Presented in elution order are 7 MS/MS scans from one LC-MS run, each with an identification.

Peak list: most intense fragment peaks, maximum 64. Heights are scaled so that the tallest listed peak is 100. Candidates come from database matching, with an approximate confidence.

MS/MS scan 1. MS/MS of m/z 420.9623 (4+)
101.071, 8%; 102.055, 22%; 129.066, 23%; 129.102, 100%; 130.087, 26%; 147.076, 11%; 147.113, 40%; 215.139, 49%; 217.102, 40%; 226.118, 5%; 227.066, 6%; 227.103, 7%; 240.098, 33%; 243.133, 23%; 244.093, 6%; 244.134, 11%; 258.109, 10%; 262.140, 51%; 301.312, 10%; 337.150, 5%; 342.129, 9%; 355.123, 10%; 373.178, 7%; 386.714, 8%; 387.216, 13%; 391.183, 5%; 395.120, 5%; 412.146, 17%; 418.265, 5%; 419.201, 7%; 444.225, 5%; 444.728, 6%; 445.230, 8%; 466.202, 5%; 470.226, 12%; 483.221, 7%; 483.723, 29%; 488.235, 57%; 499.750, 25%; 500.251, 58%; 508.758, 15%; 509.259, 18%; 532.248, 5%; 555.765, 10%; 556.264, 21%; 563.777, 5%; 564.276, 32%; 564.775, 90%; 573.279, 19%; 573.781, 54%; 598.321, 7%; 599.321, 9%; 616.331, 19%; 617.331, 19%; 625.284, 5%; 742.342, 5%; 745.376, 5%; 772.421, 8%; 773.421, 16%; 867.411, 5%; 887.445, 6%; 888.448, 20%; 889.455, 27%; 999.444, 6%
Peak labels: {"y(1) +K": 147.113, "y(4) +SAL": 418.265, "b(7)²⁺": 419.201, "b(8)²⁺ +E": 483.723, "b(9)²⁺ +P": 532.248, "y(1)-H2O": 129.102, "y(1)-NH3": 130.087, "immonium Q": 101.071, "immonium E": 102.055}
Hits: {"SRAQEHQEPAESALK": "fairly confident"}
Molecular formula: C69H113N23O26
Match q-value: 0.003
Residues the ladder does not order: S1-Q7, A10-E11, S12-L14

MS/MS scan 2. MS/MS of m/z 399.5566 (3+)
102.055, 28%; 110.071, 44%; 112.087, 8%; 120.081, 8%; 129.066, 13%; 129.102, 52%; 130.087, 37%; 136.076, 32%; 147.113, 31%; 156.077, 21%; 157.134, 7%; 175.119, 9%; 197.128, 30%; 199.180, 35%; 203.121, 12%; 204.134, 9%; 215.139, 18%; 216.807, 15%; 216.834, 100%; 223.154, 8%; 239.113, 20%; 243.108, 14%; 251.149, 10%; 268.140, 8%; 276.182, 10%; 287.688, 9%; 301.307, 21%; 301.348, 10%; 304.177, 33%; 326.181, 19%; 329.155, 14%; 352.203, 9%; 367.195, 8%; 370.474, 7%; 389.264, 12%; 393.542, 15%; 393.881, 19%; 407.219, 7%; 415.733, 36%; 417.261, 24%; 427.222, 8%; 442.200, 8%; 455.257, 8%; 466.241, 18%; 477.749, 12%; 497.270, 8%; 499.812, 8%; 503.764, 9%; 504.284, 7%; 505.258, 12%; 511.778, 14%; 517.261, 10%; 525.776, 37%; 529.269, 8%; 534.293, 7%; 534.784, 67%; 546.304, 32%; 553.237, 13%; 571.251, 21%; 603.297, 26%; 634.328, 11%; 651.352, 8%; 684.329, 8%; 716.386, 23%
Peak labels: {"y(1) +K": 147.113, "y(2) +G": 204.134, "y(3) +Y": 367.195, "y(5) +QR": 651.352, "y(5)²⁺": 326.181, "b(2) +RF": 304.177, "b(3) +L": 417.261, "b(4) +E": 546.304, "b(6)²⁺ +QR": 415.733, "b(7)²⁺ +Y": 497.270, "b(8)²⁺ +G": 525.776, "y(1)-H2O": 129.102, "y(1)-NH3": 130.087, "y(5)-NH3": 634.328, "y(8)-H2O²⁺": 511.778, "b(4)-NH3": 529.269, "b(6)-NH3²⁺": 407.219, "b(8)-NH3²⁺": 517.261, "a(2)": 276.182, "a(3)": 389.264, "parent-NH3³⁺": 393.881, "immonium E": 102.055, "immonium R-NH3": 112.087, "immonium F": 120.081, "immonium Y": 136.076}
Hits: {"RFLEQRYGK": "confident"}
Molecular formula: C54H85N17O14
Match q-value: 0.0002
Residues the ladder does not order: R1-F2, Q5-R6

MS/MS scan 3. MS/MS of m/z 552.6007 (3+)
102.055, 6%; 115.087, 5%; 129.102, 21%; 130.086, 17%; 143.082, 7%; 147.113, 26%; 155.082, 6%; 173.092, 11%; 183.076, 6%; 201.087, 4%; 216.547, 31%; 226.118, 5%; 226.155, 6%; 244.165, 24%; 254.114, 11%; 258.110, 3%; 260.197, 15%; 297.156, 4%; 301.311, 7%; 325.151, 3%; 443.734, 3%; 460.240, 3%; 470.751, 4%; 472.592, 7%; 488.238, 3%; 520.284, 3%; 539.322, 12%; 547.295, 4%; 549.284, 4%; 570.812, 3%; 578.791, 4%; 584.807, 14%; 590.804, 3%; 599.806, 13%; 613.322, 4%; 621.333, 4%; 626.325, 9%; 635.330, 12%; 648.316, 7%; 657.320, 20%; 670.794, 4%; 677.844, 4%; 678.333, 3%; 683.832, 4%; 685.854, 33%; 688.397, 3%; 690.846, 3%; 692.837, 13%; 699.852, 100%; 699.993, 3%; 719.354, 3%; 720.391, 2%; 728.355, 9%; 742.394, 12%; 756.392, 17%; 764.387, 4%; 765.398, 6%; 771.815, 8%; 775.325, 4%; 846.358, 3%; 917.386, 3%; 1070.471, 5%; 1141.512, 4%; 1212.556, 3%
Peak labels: {"y(1) +K": 147.113, "y(2) +P": 244.165, "y(5) +PPT": 539.322, "y(10)²⁺": 549.284, "y(11)²⁺ +T": 599.806, "y(12)²⁺ +D": 657.320, "y(13)²⁺ +A": 692.837, "y(14)²⁺ +A": 728.355, "b(2) +EA": 201.087, "y(1)-H2O": 129.102, "y(1)-NH3": 130.086, "y(2)-H2O": 226.155, "y(11)-H2O²⁺": 590.804, "y(12)-H2O²⁺": 648.316, "y(13)-H2O²⁺": 683.832, "y(14)-H2O²⁺": 719.354, "b(2)-H2O": 183.076, "b(3)-H2O": 254.114, "b(4)-H2O": 325.151, "a(1)": 102.055, "a(2)": 173.092, "int(AAD)": 258.110}
Hits: {"EAAADTSGREEPPTPK": "confident"}
Molecular formula: C68H110N20O28
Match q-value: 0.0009
Residues the ladder does not order: E1-A2, S7-E11, P12-T14

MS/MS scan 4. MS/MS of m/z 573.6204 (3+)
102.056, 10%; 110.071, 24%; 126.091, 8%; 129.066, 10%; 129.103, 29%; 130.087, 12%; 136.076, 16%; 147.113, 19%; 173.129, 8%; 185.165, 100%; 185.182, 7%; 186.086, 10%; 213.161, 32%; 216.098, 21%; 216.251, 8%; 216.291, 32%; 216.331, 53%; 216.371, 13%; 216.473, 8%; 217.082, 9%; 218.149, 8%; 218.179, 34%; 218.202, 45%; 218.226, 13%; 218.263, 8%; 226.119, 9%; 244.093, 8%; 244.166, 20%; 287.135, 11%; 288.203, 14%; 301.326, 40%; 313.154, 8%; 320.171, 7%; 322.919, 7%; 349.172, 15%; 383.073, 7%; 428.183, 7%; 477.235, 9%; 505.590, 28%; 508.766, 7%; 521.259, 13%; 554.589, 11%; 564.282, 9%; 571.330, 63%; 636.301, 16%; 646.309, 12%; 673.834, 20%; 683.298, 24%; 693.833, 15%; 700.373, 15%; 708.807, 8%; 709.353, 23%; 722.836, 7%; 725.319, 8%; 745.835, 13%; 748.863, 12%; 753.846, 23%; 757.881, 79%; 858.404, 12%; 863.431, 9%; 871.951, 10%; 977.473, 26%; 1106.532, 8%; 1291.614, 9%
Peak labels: {"y(1) +K": 147.113, "y(5)": 571.330, "y(6) +E": 700.373, "y(7) +Y": 863.431, "y(8) +N": 977.473, "y(9) +E": 1106.532, "y(11) +AN": 1291.614, "y(11)²⁺": 646.309, "y(13)²⁺ +TN": 753.846, "b(2) +VI": 213.161, "y(1)-H2O": 129.103, "y(1)-NH3": 130.087, "a(2)": 185.165, "int(TNA)": 287.135, "immonium E": 102.056, "immonium Y": 136.076}
Hits: {"VITNANENYEPRNGK": "confident"}
Molecular formula: C72H115N23O26
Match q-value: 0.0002
Residues the ladder does not order: V1-I2, T3-N4, A5-N6, P11-G14

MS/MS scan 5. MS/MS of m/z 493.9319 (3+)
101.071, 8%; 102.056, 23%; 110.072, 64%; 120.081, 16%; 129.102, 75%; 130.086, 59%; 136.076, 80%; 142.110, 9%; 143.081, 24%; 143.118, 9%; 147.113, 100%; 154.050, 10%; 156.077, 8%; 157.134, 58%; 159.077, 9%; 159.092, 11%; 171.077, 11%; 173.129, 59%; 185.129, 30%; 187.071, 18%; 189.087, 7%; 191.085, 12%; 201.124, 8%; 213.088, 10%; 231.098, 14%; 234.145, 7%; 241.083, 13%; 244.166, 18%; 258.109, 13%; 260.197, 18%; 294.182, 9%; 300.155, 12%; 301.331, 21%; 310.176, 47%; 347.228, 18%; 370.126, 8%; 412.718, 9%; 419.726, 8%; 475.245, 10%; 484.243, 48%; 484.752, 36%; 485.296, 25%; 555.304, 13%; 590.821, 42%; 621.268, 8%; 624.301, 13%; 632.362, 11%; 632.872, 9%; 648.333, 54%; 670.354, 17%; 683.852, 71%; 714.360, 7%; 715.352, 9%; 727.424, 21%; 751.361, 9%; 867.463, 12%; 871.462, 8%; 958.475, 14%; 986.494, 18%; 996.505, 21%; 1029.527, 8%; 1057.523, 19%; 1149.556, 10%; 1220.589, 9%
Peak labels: {"y(1) +K": 147.113, "y(2) +Y": 310.176, "y(7)": 867.463, "y(8) +E": 996.505, "y(9)²⁺ +I": 555.304, "y(10)²⁺ +A": 590.821, "y(11)²⁺ +D": 648.333, "y(12)²⁺ +A": 683.852, "b(2) +IA": 185.129, "b(3) +D": 300.155, "y(1)-H2O": 129.102, "y(1)-NH3": 130.086, "a(2)": 157.134, "int(AD-CO)": 159.077, "int(ST-H2O)": 171.077, "int(TV-CO)": 173.129, "int(AD)": 187.071, "int(ST)": 189.087, "int(TV)": 201.124, "int(ADA)": 258.109, "immonium E": 102.056, "immonium Y": 136.076}
Hits: {"IADAIENRSTVYK": "confident"}
Molecular formula: C64H106N18O22
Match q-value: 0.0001
Residues the ladder does not order: N7-V11

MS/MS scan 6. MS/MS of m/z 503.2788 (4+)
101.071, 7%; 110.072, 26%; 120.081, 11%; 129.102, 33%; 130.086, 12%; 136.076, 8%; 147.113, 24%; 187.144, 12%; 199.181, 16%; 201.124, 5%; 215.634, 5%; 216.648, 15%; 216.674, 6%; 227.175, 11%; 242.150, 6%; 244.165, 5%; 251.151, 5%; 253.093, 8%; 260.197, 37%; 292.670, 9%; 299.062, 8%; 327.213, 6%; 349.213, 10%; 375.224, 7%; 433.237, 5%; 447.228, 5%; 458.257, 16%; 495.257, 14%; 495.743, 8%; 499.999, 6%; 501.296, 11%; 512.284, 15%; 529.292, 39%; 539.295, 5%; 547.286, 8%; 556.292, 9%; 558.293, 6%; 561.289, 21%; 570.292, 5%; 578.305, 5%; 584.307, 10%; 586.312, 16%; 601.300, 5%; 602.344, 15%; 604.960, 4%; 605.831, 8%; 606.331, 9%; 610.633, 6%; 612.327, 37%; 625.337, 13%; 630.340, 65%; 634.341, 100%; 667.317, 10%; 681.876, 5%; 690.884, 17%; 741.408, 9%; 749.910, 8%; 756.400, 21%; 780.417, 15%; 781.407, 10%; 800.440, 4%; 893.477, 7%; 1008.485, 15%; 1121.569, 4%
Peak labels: {"y(1) +K": 147.113, "y(2) +L": 260.197, "y(3) +D": 375.224, "y(4) +H": 512.284, "y(10)²⁺": 556.292, "y(11)²⁺ +V": 605.831, "y(12)²⁺ +G": 634.341, "y(13)²⁺ +I": 690.884, "y(14)²⁺ +T": 741.408, "b(3) +ARV": 327.213, "b(4) +M": 458.257, "b(5) +A": 529.292, "b(6) +T": 630.340, "b(8) +IG": 800.440, "b(15)²⁺": 749.910, "b(17)³⁺ +HD": 584.307, "y(1)-H2O": 129.102, "y(1)-NH3": 130.086, "y(4)-NH3": 495.257, "y(10)-H2O²⁺": 547.286, "y(12)-H2O²⁺": 625.337, "y(13)-H2O²⁺": 681.876, "b(6)-H2O": 612.327, "a(5)": 501.296, "a(6)": 602.344, "int(VT)": 201.124, "int(DH)": 253.093, "immonium H": 110.072, "y(11)²⁺ M+1": 606.331}
Hits: {"ARVMATIGVTRGLGDHDLK": "confident"}
Molecular formula: C85H148N28O26S
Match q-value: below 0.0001
Residues the ladder does not order: A1-V3, T10-D15

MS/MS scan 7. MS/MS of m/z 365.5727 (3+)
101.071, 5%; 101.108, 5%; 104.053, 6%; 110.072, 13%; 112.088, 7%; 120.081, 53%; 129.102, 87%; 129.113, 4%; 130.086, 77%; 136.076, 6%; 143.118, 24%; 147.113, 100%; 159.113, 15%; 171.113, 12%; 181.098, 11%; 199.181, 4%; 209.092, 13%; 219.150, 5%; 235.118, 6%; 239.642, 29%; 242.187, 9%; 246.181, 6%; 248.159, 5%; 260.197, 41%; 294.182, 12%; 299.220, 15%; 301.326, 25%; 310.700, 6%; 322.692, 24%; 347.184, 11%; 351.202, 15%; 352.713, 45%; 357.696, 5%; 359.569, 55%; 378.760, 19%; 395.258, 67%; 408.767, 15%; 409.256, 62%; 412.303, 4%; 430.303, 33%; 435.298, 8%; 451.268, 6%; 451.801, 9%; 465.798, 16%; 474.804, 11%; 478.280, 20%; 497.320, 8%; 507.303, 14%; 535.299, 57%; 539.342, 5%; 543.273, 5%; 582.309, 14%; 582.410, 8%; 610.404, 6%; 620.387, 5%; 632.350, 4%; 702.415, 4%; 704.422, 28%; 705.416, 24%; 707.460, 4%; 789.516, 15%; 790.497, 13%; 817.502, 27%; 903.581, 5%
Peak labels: {"y(1) +K": 147.113, "y(2) +L": 260.197, "y(4) +GI": 430.303, "y(7)²⁺ +RGI": 378.760, "y(8)²⁺ +L": 435.298, "b(4)²⁺": 248.159, "b(9)²⁺": 474.804, "y(1)-H2O": 129.102, "y(1)-NH3": 130.086, "y(2)-H2O": 242.187, "b(2)-NH3": 209.092, "b(4)-NH3": 478.280, "b(4)-NH3²⁺": 239.642, "b(5)-NH3": 535.299, "b(7)-H2O": 704.422, "b(7)-H2O²⁺": 352.713, "b(8)-H2O": 817.502, "b(8)-H2O²⁺": 409.256, "b(9)-H2O²⁺": 465.798, "a(1)": 101.071, "parent-H2O³⁺": 359.569, "int(GI-CO)": 143.118, "int(GI)": 171.113, "immonium K": 101.108, "immonium R-NH3": 112.088, "immonium R": 129.113}
Hits: {"QPLRGIGILK": "confident"}
Molecular formula: C50H91N15O12
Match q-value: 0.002
Residues the ladder does not order: Q1-P2, G5-I6, G7-I8

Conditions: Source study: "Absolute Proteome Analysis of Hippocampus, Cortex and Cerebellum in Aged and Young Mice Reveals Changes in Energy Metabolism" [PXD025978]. The sample is from Mus musculus. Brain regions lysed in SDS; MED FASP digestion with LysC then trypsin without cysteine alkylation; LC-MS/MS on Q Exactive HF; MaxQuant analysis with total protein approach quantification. For digestion, trypsin was used. Precursors were fragmented using HCD; instrument: Q Exactive HF.